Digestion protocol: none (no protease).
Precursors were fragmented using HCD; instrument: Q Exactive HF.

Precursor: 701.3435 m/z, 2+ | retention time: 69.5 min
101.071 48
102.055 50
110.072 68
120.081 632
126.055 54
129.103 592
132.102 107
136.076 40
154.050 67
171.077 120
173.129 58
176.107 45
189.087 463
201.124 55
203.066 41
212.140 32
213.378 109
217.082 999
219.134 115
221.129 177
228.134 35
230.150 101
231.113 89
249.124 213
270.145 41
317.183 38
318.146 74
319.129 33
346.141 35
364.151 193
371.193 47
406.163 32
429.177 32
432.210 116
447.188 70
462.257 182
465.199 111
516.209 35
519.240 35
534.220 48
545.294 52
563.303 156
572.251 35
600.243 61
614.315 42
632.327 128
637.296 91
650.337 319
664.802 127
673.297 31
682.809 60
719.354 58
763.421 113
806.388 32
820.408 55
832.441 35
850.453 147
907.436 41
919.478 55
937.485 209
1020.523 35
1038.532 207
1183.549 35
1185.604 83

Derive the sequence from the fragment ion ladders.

The uncharged mass of the precursor at m/z 701.3435 (2+) is 1400.672 Da.

The y series is read from the C-terminus and starts from water plus a proton (19.018):
y1 132.102: +113.084 = L/I
y2 219.134: +87.032 = S
y4 462.257: +243.123 = a gap, perhaps D + K, or R + S
y5 563.303: +101.046 = T
y6 650.337: +87.034 = S
y7 763.421: +113.084 = L/I
y8 850.453: +87.032 = S
y9 937.485: +87.032 = S
y10 1038.532: +101.047 = T
y11 1185.604: +147.072 = F
From the final y ion to the whole peptide (MH+): 216.08 = a gap, perhaps C + L/I, or D + T, or E + S

b ladder (N-terminus first), start = proton (1.007):
b2 217.082: +216.075 = a gap, perhaps C + L/I, or D + T, or E + S
b3 364.151: +147.069 = F
b4 465.199: +101.048 = T
b ion 1183.549: +718.350 = unidentified residues
Gap between the last b ion and the whole peptide (MH+, less water): 200.12 = a gap, perhaps L/I + S, or T + V

These singly charged ions give only part of the sequence: [216.075 Da]FTSSLST[243.123 Da]SL. Read L as L or I.

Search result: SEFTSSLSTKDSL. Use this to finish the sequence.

216.075 Da is SE, whose residues add up to 216.075.
243.123 Da is KD, whose residues add up to 243.122.
Whole peptide: calculated 1400.667 Da, measured 1400.672.

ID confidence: very high
Interpreted peaks: 217.082 [b2], 120.081 [imm(F)], 189.087 [a2], 650.337 [y6], 249.124 [int. FT], 937.485 [y9], 1038.532 [y10], 364.151 [b3], 462.257 [y4], 221.129 [int. FT-CO], 563.303 [y5], 850.453 [y8], 632.327 [y6-H2O], 432.210 [int. STKD], 219.134 [y2], 763.421 [y7], 465.199 [b4], 132.102 [y1], 230.150 [int. TK], 231.113 [int. FT-H2O], 1185.604 [y11], 447.188 [b4-H2O], 919.478 [y9-H2O], 201.124 [y2-H2O], 545.294 [y5-H2O], 102.055 [imm(E)], 534.220 [b5-H2O], 203.066 [int. DS], 317.183 [int. STK], 346.141 [b3-H2O], 1020.523 [y10-H2O], 832.441 [y8-H2O], 1183.549 [b11], 212.140 [int. TK-H2O]